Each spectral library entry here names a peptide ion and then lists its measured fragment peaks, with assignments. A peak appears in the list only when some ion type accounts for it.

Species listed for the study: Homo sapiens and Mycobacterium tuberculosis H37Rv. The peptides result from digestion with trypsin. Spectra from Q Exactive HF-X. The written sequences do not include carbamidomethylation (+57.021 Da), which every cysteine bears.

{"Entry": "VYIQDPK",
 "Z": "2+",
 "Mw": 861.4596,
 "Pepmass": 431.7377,
 "mass_to_charge": [101.071,101.108,129.102,130.086,136.076,147.113,226.155,227.139,235.144,242.150,244.093,244.165,249.160,263.139,277.155,357.177,359.194,405.214,469.240,470.222,487.250,520.240,600.334,716.359,763.399],
 "intensity": [0.03,0.03,0.32,0.07,0.70,0.16,0.12,0.02,0.50,0.04,0.09,1.00,0.07,0.20,0.04,0.11,0.09,0.02,0.04,0.03,0.09,0.07,0.41,0.06,0.24],
 "ann": ["imm(Q)","imm(K)","y1-H2O","y1-NH3","imm(Y)","y1","y2-H2O","y2-NH3","a2","IQ internal","QD internal","y2","YI-CO internal","b2","YI internal","IQD internal","y3","YIQ internal","y4-H2O","y4-NH3","y4","YIQD internal","y5","b6","y6"]}
Conf.: 99%